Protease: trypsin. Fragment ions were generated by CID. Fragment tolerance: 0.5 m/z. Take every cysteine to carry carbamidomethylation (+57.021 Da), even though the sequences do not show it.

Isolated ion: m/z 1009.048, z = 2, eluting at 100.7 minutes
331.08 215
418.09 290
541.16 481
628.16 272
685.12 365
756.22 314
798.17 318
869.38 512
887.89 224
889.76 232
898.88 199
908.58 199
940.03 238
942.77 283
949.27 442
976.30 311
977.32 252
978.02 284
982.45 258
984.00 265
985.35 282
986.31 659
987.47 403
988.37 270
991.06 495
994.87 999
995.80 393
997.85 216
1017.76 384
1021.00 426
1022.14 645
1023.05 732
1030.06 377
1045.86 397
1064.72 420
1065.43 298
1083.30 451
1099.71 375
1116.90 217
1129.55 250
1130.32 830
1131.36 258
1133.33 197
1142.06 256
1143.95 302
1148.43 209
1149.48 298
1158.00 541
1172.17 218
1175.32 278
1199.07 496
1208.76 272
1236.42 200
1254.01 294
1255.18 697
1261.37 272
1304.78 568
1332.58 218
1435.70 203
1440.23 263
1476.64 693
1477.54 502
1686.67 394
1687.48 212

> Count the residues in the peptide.
Length: 20 residues.

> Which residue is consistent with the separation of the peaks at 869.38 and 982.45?
The two peaks differ by 113.07; this matches leucine or isoleucine (L/I), residue mass 113.08.

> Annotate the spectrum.
331.08 → y3
541.16 → y5
628.16 → y6
685.12 → y7 or y14²⁺
756.22 → y8
869.38 → y9
887.89 → y18-H2O²⁺
982.45 → y10
1065.43 → y11-H2O
1083.30 → y11
1148.43 → b11
1261.37 → b12
1332.58 → b13
1476.64 → b15
1477.54 → b15 M+1
1686.67 → b17
1687.48 → b17 M+1

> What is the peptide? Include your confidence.
[-17.0265]-QIPTPEDAVTILAGSPLSPK [0.99]